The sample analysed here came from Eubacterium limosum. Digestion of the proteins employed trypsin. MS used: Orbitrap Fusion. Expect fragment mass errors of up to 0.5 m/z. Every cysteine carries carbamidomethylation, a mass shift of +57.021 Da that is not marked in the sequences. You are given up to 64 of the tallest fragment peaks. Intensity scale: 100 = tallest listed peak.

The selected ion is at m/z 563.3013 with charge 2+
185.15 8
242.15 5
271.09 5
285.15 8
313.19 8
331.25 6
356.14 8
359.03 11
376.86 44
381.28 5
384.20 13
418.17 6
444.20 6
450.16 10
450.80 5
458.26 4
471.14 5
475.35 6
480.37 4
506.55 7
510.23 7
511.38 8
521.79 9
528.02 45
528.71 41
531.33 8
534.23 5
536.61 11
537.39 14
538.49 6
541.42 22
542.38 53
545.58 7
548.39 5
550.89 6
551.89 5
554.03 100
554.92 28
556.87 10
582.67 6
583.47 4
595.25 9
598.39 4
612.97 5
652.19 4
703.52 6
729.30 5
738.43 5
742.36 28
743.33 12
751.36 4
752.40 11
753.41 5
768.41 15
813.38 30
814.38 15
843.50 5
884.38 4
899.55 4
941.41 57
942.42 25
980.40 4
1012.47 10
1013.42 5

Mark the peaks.
185.15 b2; 242.15 b3; 285.15 a4; 313.19 b4; 381.28 y3; 384.20 b5; 480.37 y4; 531.33 b6; 554.03 prec-H2O²⁺; 595.25 y5; 742.36 y6; 743.33 y6 M+1; 813.38 y7; 814.38 y7 M+1; 884.38 y8; 941.41 y9; 942.42 y9 M+1; 1012.47 y10; 1013.42 y10 M+1

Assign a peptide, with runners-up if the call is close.
IAGAAFDVYAK [confident]

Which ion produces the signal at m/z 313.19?
Identity of m/z 313.19: b4 - the first 4 residues (IAGA), charge 1+.

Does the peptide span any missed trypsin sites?
No missed cleavages.